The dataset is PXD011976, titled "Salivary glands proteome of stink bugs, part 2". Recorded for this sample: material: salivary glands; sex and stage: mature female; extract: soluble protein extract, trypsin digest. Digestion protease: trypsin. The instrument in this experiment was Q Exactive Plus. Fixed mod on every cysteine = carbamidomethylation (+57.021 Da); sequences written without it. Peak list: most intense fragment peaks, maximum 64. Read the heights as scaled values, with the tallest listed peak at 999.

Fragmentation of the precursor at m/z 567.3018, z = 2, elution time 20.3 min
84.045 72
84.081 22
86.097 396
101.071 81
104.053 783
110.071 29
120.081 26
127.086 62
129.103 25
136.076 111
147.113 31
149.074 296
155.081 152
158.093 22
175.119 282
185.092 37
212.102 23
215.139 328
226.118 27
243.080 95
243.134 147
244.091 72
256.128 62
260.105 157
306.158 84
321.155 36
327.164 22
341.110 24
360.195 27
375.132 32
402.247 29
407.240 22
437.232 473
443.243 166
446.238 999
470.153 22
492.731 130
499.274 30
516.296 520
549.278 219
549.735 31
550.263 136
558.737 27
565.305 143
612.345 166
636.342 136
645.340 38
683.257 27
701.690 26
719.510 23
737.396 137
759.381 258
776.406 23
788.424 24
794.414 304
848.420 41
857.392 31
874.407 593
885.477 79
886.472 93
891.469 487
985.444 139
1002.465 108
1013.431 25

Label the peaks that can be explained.
- 175.119: y(1)
- 402.247: y(3)
- 565.305: y(4)
- 636.342: y(5)
- 737.396: y(6)
- 794.414: y(7)
- 891.469: y(8)
- 446.238: y(8)^2
- 243.134: b(2)
- 158.093: y(1)-NH3
- 360.195: y(6)-H2O^2
- 776.406: y(7)-H2O
- 437.232: y(8)-H2O^2
- 215.139: a(2)
- 127.086: internal PG-CO
- 155.081: internal PG
- 256.128: internal PGT
- 327.164: internal PGTA
- 84.045: E-H2O immonium
- 86.097: L/I immonium
- 101.071: Q immonium
- 136.076: Y immonium

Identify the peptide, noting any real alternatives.
LEPGTAYQVR
Assignment confidence: very strong
Other candidates: n/a
Another precursor seems to contribute: MQDNEPLMR (2+), giving b(2) 260.105, y(2) 306.158, b(3) 375.132, y(4) 516.296, y(5) 645.340, y(6) 759.381, y(7) 874.407, y(8) 1002.465